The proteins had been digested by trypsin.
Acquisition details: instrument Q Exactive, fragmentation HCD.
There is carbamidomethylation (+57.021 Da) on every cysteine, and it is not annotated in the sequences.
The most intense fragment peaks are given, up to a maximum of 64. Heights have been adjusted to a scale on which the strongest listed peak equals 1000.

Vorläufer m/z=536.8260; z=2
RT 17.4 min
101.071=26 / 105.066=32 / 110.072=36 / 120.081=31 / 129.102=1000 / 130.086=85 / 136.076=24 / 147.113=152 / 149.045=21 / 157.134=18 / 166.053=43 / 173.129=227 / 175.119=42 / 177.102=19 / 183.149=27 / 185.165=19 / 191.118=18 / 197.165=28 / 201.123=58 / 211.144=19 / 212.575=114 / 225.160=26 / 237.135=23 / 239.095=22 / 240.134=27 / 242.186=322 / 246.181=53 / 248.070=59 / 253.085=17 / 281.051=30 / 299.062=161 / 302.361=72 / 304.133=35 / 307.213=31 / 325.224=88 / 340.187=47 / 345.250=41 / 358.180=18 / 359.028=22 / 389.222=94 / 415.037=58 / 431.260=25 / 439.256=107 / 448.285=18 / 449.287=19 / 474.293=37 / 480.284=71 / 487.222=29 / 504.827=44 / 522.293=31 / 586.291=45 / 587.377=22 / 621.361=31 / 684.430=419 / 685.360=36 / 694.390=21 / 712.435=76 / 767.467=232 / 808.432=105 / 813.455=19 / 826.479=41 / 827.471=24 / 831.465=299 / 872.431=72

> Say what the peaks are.
147.113 y1
246.181 y2
345.250 y3
474.293 y4
587.377 y5
684.430 y6
831.465 y7
480.284 y8²⁺
242.186 b2
389.222 b3
827.471 b7
129.102 y1-H2O
130.086 y1-NH3
767.467 y7-CH4SO
813.455 y7-H2O
448.285 y8-CH4SO²⁺
225.160 b2-NH3
325.224 b3-CH4SO
504.827 parent-CH4SO²⁺
340.187 internal PIE
358.180 internal M[+15.9949]PI
439.256 internal PIEV
487.222 internal M[+15.9949]PIE

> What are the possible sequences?
1) LKM[+15.9949]PIEVVK (firm)

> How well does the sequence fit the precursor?
Referenced to the computed m/z of 536.8254, the error is +1.2 ppm.

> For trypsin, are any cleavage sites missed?
The count is 1, after K2.